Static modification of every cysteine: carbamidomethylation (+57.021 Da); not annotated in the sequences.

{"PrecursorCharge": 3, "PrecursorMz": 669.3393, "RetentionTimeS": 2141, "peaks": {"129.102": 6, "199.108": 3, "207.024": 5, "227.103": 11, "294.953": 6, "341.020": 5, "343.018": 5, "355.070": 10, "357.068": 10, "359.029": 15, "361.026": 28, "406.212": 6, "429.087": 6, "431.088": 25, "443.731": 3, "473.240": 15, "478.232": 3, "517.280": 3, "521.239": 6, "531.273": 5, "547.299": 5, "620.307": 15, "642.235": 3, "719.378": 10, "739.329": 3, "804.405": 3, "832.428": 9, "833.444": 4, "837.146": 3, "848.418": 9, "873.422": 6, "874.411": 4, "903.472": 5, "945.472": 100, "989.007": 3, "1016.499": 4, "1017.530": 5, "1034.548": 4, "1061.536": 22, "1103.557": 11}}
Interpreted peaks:
  129.10 y1-18
  199.11 int(PE-28)
  227.10 int(PE)
  406.21 y3
  473.24 y8^2+
  521.24 y4
  531.27 b10^2+
  547.30 b4
  620.31 y5
  719.38 y6
  832.43 b7
  848.42 y7
  903.47 b8
  945.47 y8
  1061.54 b10
Top hit: RKFDEGVASAPEVVDMQK
Est. probability: 99%
Next best: none in contention
Modified residues: none
Calculated monoisotopic mass: 2004.9939 Da
Error: +1.1 ppm
Backbone bonds with an ion: 9 of 17
From protein: Activating signal cointegrator 1 complex subunit 2 (ASCC2, Q9H1I8)
Protein's organism: Homo sapiens

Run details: Organism(s): Homo sapiens. Precursor fragmentation: HCD.